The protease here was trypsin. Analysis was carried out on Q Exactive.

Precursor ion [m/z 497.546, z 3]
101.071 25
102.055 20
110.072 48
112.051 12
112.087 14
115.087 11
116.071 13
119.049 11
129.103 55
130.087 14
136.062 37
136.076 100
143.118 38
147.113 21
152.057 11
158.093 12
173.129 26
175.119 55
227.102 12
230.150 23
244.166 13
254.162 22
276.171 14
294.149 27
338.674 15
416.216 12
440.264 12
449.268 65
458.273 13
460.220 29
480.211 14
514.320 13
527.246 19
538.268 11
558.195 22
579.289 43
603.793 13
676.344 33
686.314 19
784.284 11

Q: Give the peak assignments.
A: y1 +K 147.113 | y2 +M[+15.9949] 294.149 | y4 +AD 480.211 | b2 +KF 276.171 | b4 +S[+79.9663]D 558.195 | b6 +PE 784.284 | y1-H2O 129.103 | y1-NH3 130.087 | y2-CH4SO 230.150 | y4-CH4SO 416.216 | b4-H3PO4 460.220 | b6-H3PO4 686.314 | immonium Q 101.071 | immonium E 102.055

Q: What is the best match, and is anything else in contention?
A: KFS[+79.9663]DPEVQADM[+15.9949]K
Probability correct: 98%

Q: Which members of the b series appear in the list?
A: b2, b4 and b6.

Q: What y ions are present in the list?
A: y1, y2 and y4.

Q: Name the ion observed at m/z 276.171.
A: mz=276.171; ion=b2; description=the first 2 residues (KF), charge 1+